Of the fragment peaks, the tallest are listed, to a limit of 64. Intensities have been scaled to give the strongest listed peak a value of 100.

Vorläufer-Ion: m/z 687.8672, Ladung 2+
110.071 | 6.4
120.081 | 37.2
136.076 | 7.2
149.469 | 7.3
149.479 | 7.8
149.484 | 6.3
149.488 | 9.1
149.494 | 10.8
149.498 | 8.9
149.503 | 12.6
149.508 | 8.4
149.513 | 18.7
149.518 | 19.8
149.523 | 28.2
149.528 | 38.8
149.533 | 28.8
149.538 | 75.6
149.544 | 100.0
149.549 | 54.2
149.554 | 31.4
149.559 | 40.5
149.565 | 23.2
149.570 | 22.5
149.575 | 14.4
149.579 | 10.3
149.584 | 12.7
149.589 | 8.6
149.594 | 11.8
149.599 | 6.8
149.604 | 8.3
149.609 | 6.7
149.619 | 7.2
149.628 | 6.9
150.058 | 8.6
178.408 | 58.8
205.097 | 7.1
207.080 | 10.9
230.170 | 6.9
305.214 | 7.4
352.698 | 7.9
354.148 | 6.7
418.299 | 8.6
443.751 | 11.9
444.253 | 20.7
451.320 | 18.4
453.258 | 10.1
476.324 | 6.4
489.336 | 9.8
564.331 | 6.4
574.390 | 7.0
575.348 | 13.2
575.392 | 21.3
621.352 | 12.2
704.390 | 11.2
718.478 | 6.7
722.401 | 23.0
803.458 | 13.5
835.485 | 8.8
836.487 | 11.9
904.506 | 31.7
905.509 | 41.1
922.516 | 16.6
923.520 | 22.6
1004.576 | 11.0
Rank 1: (+304.21)-TGTGTLSVFGM
How sure: very likely
Close rivals: n/a
Mods: a TMTpro tag on the N-terminus | Share of listed intensity explained: 16% | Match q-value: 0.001 | Protein's organism: Homo sapiens | Order taken from the database: T1-T3
Assignments:
mz,ion
120.081,Imm-F
904.506,b_7-H2O
722.401,b_5
922.516,b_7
621.352,b_4
704.390,b_5-H2O
207.080,y_2
835.485,b_6
150.058,y_1
305.214,intact tag
354.148,y_3
564.331,b_3

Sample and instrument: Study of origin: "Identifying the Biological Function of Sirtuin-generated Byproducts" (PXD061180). In terms of species, the sample is from Homo sapiens. Sample conditions: strain: HCT116; material: cell lysate; extract: soluble fraction after 48-58 °C heat gradient; multiplexed treatments: water control, O-acetyl-ADP-ribose, ADP-ribose, nicotinamide, NAD, AMP (1 mM each). Proteins were cut into peptides with trypsin. The peptide ions were fragmented by HCD; the mass spectrometer was Orbitrap Fusion Lumos.